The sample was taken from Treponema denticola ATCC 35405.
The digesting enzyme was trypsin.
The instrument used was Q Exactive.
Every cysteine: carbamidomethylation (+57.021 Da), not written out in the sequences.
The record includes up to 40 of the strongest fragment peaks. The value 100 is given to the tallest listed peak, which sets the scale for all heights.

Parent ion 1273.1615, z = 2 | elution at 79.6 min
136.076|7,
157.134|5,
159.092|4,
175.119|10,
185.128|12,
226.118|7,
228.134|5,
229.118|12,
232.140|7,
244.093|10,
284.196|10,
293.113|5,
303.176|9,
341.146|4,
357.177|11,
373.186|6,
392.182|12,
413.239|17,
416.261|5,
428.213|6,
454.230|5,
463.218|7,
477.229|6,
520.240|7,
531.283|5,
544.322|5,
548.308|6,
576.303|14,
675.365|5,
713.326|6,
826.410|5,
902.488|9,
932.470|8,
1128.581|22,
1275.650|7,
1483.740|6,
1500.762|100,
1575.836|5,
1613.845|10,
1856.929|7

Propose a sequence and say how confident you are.
AIVEYINEIPQFPENIMQIQR, 99%

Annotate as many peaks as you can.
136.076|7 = Y immonium,
157.134|5 = a2,
159.092|4 = unassigned,
175.119|10 = y1,
185.128|12 = b2,
226.118|7 = PQ internal,
228.134|5 = IN internal,
229.118|12 = VE internal,
232.140|7 = unassigned,
244.093|10 = NE internal,
284.196|10 = b3,
293.113|5 = EY internal,
303.176|9 = y2,
341.146|4 = PEN internal,
357.177|11 = INE internal,
373.186|6 = PQF internal,
392.182|12 = VEY internal,
413.239|17 = b4,
416.261|5 = y3,
428.213|6 = unassigned,
454.230|5 = NEIP internal,
463.218|7 = unassigned,
477.229|6 = unassigned,
520.240|7 = EYIN internal,
531.283|5 = unassigned,
544.322|5 = y4,
548.308|6 = a5,
576.303|14 = b5,
675.365|5 = y5,
713.326|6 = PQFPEN internal,
826.410|5 = unassigned,
902.488|9 = y7,
932.470|8 = b8,
1128.581|22 = y9,
1275.650|7 = y10,
1483.740|6 = y12-NH3,
1500.762|100 = y12,
1575.836|5 = unassigned,
1613.845|10 = y13,
1856.929|7 = y15

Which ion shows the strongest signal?
m/z 1500.762 = y12; the last 12 residues (PQFPENIMQIQR), charge 1+.

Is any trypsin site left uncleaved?
None.